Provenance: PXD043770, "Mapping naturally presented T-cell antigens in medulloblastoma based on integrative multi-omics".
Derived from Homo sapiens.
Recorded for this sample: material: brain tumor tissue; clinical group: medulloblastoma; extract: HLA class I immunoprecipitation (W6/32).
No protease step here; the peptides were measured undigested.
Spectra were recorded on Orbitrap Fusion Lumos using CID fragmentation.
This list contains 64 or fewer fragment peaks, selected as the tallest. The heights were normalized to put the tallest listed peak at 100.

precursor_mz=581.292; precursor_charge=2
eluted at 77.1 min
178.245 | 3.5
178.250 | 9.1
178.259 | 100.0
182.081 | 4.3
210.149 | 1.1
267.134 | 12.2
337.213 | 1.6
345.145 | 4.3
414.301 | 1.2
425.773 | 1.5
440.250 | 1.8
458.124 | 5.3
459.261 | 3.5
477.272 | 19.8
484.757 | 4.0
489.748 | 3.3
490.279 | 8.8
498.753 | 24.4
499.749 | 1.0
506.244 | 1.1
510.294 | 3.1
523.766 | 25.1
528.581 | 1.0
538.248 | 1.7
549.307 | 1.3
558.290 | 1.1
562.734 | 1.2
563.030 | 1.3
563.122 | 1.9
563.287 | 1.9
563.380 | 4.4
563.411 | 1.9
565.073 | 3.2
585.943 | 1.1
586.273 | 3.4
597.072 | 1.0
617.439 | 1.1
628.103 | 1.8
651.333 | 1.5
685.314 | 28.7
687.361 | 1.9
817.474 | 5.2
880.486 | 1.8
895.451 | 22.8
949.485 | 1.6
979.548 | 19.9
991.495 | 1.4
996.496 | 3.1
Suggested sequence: SRM[+15.9949]FFPITF
Match confidence: 0.99
Chemical formula: C56H80N12O13S
Theoretical neutral mass: 1160.5689 Da
Bonds covered: 4 of 8
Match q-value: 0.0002
Taxon: Homo sapiens
Residues whose order the peaks leave open: S1-F4, P6-I7
Identified fragments: 267.134 y2, 459.261 y4-H2O, 477.272 y4, 489.748 b8-H2O^2, 498.753 b8^2, 538.248 b4, 685.314 b5, 895.451 b7, 996.496 b8